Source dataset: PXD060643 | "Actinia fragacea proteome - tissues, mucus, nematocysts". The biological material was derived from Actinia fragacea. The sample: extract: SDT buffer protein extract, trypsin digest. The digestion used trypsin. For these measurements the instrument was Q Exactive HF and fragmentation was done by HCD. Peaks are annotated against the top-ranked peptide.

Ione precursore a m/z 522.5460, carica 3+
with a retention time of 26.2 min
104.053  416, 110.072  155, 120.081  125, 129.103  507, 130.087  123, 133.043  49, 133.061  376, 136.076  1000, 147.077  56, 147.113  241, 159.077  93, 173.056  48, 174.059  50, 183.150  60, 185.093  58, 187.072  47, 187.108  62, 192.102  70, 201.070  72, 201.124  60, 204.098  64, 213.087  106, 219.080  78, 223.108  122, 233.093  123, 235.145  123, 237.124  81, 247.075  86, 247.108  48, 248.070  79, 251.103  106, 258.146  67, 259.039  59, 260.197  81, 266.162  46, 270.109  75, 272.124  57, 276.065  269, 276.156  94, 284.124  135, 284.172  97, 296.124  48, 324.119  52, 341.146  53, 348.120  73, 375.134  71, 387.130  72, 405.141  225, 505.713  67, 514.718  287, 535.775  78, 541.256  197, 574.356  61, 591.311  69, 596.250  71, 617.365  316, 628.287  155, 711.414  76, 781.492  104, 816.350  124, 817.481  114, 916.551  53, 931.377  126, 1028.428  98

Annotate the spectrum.
147.11  y1 +K
284.17  y2 +H
541.26  y4 +PC[Carbamidomethyl]
628.29  y5 +S
816.35  y7 +GM
931.38  y8 +D
1028.43  y9 +P
514.72  y9²⁺
596.25  y10²⁺ +Y
276.07  b2 +DC[Carbamidomethyl]
375.13  b3 +V
129.10  y1-H2O
130.09  y1-NH3
266.16  y2-H2O
505.71  y9-H2O²⁺
248.07  a2
173.06  DG internal
185.09  SP internal
201.07  MS-H2O internal
213.09  PD internal
219.08  MS internal
270.11  PDG internal
104.05  imm(M)
110.07  imm(H)
133.04  imm(C(cam))
136.08  imm(Y)

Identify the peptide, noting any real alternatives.
#1 DC[Carbamidomethyl]VYPDGMSPC[Carbamidomethyl]HK [99%]